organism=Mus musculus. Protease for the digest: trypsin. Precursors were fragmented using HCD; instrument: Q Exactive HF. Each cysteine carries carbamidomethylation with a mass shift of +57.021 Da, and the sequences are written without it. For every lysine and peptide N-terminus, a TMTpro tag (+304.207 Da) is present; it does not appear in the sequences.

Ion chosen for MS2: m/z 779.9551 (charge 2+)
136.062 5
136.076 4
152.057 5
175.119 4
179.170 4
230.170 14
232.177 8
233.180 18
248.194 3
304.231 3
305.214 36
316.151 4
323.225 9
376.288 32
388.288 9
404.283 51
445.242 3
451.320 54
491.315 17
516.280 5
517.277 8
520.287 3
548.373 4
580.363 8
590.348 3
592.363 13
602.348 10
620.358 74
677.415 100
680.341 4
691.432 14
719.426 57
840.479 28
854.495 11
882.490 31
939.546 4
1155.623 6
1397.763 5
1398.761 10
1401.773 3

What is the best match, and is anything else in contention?
VSQ(deam)VIM(ox)EK (99%)

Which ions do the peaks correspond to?
whole tag = 305.214, internal-SQ(deam)V = 316.151, a1 = 376.288, b1 = 404.283, y1 = 451.320, b2 = 491.315, y2 = 580.363, a3 = 592.363, b3-H2O = 602.348, b3 = 620.358, a4 = 691.432, b4 = 719.426, y4 = 840.479, y5 = 939.546, y7 = 1155.623

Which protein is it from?
PC4 and SFRS1-interacting protein (Psip1, Q99JF8), residues 406 to 413.

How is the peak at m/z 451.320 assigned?
m/z 451.320, ion y1, the last residue (K), charge 1+.

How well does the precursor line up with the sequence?
Taking 779.9539 as the calculated m/z, the error equals +1.5 ppm.

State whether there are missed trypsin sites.
Missed sites: 0.